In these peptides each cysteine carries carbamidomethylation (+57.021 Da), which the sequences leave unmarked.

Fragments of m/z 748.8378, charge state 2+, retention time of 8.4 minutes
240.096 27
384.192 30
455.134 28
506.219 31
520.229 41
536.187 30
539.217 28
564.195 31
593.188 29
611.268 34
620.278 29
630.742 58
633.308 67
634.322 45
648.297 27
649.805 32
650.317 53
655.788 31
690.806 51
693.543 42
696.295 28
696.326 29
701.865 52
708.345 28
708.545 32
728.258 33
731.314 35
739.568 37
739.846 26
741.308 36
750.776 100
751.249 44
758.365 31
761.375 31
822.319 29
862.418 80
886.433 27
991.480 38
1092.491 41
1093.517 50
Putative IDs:
* VASM[Oxidation]TETQIDETR	firm
Mods: oxidation on M4 | Molecular formula: C59H101N17O26S | Matched intensity: 30% | Cleavages seen: 7 of 12 | Observed mass: 1495.661 Da | Order not shown by the fragments: V1-S3, M4-T5, E11-R13
Annotated peaks:
506.22,b5
520.23,y4
611.27,y10-H2O++
620.28,y10++
633.31,y5
690.81,y12-NH3++
739.85,precursor-H2O++
761.38,y6
862.42,y7
991.48,y8
1092.49,b10

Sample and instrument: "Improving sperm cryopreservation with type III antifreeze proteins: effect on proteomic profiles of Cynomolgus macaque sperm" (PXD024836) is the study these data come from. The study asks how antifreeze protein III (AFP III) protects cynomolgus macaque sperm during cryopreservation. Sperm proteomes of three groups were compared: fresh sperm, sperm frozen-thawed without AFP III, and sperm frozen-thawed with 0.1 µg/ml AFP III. Conditions of this sample: organism: Macaca fascicularis; material: sperm. Proteolysis was carried out with trypsin. The mass spectrometer was timsTOF Pro.